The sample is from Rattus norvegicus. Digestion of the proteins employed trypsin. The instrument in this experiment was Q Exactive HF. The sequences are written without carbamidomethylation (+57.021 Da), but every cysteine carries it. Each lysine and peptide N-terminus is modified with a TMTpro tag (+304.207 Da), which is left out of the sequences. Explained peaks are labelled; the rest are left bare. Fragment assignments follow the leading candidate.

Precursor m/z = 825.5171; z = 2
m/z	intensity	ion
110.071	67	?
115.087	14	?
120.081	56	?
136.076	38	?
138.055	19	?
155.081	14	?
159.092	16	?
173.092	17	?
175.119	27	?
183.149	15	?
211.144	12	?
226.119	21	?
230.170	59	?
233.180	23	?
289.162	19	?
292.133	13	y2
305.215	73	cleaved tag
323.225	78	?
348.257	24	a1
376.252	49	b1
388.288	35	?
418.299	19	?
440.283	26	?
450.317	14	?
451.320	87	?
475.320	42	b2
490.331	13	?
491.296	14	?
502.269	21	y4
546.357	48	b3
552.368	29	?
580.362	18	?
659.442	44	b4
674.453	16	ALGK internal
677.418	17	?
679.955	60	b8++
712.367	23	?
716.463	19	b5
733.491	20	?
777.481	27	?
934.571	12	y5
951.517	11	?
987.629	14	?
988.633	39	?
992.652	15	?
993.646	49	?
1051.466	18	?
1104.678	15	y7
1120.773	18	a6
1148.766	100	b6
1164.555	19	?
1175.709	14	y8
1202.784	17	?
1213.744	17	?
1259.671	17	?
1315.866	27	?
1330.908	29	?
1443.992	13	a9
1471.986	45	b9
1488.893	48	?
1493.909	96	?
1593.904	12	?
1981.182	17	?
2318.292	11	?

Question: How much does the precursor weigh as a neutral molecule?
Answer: By the relation M = (m/z − 1.00728) × 2, M is 1649.020 Da.

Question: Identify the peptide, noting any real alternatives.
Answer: AVALGKPILC, 99%

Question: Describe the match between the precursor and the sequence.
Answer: The calculated m/z is 825.5170, so the error is +0.1 ppm.